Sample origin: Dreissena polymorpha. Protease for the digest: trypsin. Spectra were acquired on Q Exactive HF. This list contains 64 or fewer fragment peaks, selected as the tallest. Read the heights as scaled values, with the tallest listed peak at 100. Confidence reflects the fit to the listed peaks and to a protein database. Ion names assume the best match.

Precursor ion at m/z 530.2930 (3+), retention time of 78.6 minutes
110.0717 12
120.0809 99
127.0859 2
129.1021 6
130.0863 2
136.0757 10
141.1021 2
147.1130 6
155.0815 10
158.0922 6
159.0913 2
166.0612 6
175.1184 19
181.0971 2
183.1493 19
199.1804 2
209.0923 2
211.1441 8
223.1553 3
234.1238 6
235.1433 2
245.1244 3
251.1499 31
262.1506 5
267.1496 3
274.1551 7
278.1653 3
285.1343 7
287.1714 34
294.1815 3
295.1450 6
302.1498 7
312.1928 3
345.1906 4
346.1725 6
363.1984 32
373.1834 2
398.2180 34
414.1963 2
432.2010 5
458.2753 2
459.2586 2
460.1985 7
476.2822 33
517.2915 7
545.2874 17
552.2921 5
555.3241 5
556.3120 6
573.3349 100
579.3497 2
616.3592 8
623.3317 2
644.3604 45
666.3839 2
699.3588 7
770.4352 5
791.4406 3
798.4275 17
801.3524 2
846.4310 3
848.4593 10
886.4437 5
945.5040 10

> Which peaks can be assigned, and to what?
imm H 110.07
imm F 120.08
internal PG-CO 127.09
internal PG 155.08
y1-NH3 158.09
y1 175.12
internal PL-CO 183.15
internal PL 211.14
a2 223.16
y2-NH3 245.12
b2 251.15
y2 262.15
internal FF-CO 267.15
y5-H2O^2 278.17
internal HF 285.13
y5^2 287.17
internal PLT-H2O 294.18
internal FF 295.15
internal PGF 302.15
internal PLT 312.19
y3-H2O 345.19
y3-NH3 346.17
y3 363.20
internal PGFA 373.18
b3 398.22
internal HFF 432.20
y4-H2O 458.28
y4-NH3 459.26
y4 476.28
a4 517.29
b4 545.29
y5-H2O 555.32
y5-NH3 556.31
y5 573.33
a5 616.36
b5 644.36
a7 770.44
y7 791.44
b7 798.43
y8 848.46
b8 945.50

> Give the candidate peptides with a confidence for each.
LHFFVPGFAPLTSR
Assignment confidence: 0.99

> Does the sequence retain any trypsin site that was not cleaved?
None present.